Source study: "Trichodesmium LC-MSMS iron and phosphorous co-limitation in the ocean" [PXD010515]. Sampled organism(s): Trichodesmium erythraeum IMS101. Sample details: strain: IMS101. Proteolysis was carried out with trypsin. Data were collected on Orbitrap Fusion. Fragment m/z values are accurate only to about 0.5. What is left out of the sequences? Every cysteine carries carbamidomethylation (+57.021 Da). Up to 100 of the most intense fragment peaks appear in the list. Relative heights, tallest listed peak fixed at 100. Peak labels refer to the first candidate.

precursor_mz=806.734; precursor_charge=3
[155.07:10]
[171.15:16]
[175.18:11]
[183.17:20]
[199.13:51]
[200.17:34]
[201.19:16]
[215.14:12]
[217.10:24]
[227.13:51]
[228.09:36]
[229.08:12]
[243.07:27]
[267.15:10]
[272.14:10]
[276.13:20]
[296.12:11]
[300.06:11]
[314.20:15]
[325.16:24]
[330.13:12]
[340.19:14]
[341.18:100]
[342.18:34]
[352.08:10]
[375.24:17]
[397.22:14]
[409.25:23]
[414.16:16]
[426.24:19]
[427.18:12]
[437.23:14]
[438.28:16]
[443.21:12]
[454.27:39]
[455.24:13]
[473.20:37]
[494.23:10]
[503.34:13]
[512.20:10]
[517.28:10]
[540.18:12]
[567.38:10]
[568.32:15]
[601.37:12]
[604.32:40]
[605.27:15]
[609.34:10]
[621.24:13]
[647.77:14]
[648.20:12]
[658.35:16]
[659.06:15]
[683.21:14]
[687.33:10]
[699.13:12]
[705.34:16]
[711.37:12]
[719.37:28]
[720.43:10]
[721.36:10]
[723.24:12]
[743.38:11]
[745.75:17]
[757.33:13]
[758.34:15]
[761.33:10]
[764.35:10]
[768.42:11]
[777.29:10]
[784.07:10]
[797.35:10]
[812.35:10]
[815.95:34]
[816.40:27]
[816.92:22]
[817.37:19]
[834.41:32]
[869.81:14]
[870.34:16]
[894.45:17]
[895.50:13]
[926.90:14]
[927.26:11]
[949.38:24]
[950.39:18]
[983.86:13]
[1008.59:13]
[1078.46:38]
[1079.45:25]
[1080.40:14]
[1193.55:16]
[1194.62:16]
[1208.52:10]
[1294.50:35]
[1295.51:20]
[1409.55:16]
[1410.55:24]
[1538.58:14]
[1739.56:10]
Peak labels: 175.18: y1 +R, 276.13: y2 +T, 375.24: y3 +V, 503.34: y4 +K, 604.32: y5 +T, 719.37: y6 +D, 834.41: y7 +D, 949.38: y8 +D, 1078.46: y9 +E, 1294.50: y11 +SE, 647.77: y11++, 1409.55: y12 +D, 705.34: y12++, 1538.58: y13 +E, 870.34: y15++ +EA, 926.90: y16++ +I, 227.13: b2 +IL, 341.18: b3 +N, 454.27: b4 +L, 567.38: b5 +L, 816.40: y7-H2O, 437.23: b4-NH3, 784.07: b14-H2O++, 199.13: a2, 455.24: b4 isotope, 605.27: y5 isotope, 720.43: y6 isotope, 950.39: y8 isotope, 1079.45: y9 isotope, 1295.51: y11 isotope
Proposed sequence: ILNLLIEAEDSEEDDDTKVTR
Confidence in the match: 0.99
Close rivals: none in contention
Mods: none
Formula: C101H168N26O42
Theoretical neutral mass: 2417.1809 Da
Bond coverage: 17 of 20
From protein: Uncharacterized protein (Tery_1159, Q116Q4)
Taxon: Trichodesmium erythraeum
Precursor neutral mass: 2417.180 Da
Termini: one end was not made by the enzyme